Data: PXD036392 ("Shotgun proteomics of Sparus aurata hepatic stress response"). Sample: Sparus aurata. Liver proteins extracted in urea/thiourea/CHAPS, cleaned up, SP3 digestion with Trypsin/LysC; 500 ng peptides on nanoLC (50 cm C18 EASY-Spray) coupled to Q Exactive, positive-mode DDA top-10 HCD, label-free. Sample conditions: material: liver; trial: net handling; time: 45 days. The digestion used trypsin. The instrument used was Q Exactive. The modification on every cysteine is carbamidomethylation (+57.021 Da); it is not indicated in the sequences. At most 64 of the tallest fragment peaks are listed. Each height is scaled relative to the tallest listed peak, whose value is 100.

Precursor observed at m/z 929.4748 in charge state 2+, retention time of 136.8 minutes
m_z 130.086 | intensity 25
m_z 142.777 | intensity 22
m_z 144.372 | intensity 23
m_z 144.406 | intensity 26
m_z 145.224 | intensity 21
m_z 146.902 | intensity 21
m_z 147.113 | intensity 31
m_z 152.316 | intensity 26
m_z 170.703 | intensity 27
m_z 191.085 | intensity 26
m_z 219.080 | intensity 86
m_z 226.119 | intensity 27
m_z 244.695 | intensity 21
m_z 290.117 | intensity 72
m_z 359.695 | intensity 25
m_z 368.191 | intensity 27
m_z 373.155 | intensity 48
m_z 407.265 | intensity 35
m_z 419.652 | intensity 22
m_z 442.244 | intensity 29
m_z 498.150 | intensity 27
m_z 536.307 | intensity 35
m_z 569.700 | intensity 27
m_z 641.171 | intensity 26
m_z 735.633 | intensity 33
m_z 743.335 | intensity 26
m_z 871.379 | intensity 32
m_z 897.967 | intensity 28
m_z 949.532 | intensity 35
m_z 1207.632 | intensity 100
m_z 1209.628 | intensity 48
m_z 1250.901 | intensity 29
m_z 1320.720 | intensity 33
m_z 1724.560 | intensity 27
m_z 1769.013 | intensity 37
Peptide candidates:
1. M(ox)AATFIGNSTAIQELFK	0.99
Theoretical neutral mass: 1856.9342 Da
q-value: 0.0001
Source protein: Tubulin beta chain (A0A671YHJ9)
Residues: 293-309
Species: Sparus aurata
Residues the ladder does not order: M1-A2, T4-F5, G7-S9, T10-Q13, L15-F16
Matched peaks:
y1-NH3: 130.086
y1: 147.113
a2: 191.085
b2: 219.080
b3-CH4SO: 226.119
b3: 290.117
b4-H2O: 373.155
y3: 407.265
y4: 536.307
y8: 949.532
y11: 1207.632
y12: 1320.720